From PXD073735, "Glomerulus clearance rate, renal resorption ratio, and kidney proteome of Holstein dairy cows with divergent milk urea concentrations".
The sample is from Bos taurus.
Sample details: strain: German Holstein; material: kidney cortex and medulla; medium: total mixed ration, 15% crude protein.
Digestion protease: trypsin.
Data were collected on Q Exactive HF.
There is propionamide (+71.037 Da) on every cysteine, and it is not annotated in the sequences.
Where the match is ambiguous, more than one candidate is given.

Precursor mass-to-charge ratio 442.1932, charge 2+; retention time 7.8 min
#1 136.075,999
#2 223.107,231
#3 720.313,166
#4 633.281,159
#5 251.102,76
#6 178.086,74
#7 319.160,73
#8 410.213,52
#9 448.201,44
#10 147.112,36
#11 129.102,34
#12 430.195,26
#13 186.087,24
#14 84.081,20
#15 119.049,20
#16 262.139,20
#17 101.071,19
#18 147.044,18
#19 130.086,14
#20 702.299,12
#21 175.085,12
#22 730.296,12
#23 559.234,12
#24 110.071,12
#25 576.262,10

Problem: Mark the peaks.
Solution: 147.112: y1 +K; 262.139: y2 +D; 319.160: y3 +G; 448.201: y4 +E; 576.262: y5 +Q; 633.281: y6 +G; 720.313: y7 +S; 251.102: b2 +YS; 129.102: y1-18; 130.086: y1-17; 430.195: y4-18; 559.234: y5-17; 702.299: y7-18; 223.107: a2; 186.087: int GQ; 84.081: immonium K-17; 101.071: immonium Q; 136.075: immonium Y

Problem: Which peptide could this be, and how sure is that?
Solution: YSGQEGDK
ID confidence: 0.99